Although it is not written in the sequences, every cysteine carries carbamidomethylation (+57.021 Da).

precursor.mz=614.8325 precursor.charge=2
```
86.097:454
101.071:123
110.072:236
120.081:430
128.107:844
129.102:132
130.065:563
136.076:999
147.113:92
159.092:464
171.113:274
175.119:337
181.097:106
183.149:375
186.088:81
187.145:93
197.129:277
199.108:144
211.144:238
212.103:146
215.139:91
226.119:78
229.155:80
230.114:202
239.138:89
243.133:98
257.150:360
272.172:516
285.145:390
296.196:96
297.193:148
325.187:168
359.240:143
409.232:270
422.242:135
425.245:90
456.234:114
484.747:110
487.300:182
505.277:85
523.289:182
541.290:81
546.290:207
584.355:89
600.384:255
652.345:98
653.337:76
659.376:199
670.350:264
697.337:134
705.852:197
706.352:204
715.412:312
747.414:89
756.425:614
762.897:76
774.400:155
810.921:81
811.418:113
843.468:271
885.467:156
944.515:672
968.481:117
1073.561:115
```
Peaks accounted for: y1 +R 175.119; y3 +AL 359.240; y4 +Q 487.300; y5 +I 600.384; y6 +D 715.412; y7 +Q 843.468; y7^2 422.242; y8 +T 944.515; y9 +E 1073.561; b2 +[Acetyl]-IE 285.145; a1 128.107; a2 257.150; L/I immonium 86.097; Q immonium 101.071
Possible sequences:
* [Acetyl]-IETQDIQALR (80%)
Neutral mass: 1227.650 Da

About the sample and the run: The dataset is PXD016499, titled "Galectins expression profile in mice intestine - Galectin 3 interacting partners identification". The sample comes from Mus musculus. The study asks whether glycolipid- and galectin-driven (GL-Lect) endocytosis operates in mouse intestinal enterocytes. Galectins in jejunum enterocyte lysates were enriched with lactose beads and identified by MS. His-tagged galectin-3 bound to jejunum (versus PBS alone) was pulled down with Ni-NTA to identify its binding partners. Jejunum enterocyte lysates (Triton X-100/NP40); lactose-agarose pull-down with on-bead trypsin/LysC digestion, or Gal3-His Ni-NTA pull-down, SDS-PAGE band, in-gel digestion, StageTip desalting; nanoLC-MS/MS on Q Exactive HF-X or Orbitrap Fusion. Sample details: strain: C57BL/6; material: jejunum enterocytes. Proteins were digested with trypsin. Tandem mass spectra were obtained by HCD.